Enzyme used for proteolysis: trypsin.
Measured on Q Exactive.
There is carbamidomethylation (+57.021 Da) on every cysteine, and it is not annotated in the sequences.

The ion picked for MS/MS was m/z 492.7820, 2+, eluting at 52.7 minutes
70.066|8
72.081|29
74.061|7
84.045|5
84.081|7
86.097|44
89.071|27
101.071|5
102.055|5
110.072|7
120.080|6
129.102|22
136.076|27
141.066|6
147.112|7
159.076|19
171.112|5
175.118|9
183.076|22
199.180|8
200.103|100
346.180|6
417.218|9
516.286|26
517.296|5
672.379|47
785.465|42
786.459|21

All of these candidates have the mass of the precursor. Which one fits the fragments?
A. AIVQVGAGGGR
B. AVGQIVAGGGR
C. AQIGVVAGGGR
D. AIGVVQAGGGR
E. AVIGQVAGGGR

Best fit: C
Matched b and y ions: 3 for A, 5 for B, 7 for C, 3 for D and 5 for E.

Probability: 99%
Fragment annotation: 72.081 is immonium V; 84.045 is immonium Q-NH3; 86.097 is immonium L/I; 101.071 is immonium Q; 171.112 is int(IG); 175.118 is y1; 183.076 is b2-NH3; 200.103 is b2; 346.180 is y4; 417.218 is y5; 516.286 is y6; 672.379 is y8; 785.465 is y9